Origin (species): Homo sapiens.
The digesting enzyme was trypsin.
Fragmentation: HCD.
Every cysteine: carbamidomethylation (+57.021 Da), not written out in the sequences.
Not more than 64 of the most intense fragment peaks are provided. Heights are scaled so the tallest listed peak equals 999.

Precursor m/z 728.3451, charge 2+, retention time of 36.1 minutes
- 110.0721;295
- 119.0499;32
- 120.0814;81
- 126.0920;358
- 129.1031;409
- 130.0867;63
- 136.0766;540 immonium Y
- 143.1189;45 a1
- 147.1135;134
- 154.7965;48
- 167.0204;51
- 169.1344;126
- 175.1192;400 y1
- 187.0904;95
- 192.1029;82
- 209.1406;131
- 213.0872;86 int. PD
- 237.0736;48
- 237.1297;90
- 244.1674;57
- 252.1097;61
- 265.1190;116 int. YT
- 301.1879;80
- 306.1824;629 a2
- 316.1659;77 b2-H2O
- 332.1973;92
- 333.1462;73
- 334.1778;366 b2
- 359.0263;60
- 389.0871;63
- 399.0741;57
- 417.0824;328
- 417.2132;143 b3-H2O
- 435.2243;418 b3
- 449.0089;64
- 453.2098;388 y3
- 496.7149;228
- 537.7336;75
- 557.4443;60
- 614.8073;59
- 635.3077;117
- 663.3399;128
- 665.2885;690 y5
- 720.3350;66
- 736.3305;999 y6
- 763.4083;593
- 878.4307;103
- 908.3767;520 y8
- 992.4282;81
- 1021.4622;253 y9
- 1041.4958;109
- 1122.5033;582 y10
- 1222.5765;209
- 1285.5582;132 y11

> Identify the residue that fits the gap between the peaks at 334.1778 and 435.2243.
The match is threonine (T): gap 101.0465, residue mass 101.0477.

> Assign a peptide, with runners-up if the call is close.
(ac)-KYTLGDAPDYDR
Posterior probability: 0.98
Could also be: n/a

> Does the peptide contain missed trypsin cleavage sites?
Missed after K1; count 1.

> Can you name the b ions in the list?
b2 and b3.

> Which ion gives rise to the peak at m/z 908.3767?
m/z 908.3767: y8, the last 8 residues (GDAPDYDR), charge 1+.